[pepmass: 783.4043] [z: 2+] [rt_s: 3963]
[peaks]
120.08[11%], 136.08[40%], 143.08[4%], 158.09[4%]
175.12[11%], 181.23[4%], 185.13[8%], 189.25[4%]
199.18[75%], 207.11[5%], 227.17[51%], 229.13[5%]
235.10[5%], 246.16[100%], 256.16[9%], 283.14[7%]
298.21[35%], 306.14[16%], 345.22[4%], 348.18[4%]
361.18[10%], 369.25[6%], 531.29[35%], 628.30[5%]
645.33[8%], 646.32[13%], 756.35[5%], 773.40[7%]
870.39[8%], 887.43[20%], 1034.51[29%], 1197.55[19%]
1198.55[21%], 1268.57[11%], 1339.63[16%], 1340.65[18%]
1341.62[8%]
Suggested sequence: LIAAYFNQNGIDAR [99%]
Mods: none | Chemical formula: C70H108N20O21 | Calculated monoisotopic mass: 1564.7998 Da | Matched intensity: 86% | Bonds covered: 11 of 13 | Order not fixed by the main ion series: G10-I11
Marked peaks: 120.08: Imm-F; 136.08: Imm-Y; 158.09: y1-NH3; 175.12: y1; 185.13: internal IA; 199.18: a2; 227.17: b2; 229.13: y2-NH3; 246.16: y2; 256.16: internal IAA; 298.21: b3; 306.14: internal AAY; 361.18: y3; 369.25: b4; 531.29: y5; 628.30: y6-NH3; 645.33: y6; 773.40: y7; 870.39: y8-NH3; 887.43: y8; 1034.51: y9; 1197.55: y10; 1198.55: y10 isotope; 1339.63: y12

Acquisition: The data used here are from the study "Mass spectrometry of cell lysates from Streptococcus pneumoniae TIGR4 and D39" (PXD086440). Species listed for the study: Streptococcus pneumoniae TIGR4 and Streptococcus pneumoniae D39. Sample conditions: strain: D39; genotype: wild type; material: cell lysate; extract: size-exclusion fractions 4-5, >10 kDa, SDS-PAGE band. Protease for the digest: trypsin. Analysis was carried out on Q Exactive HF.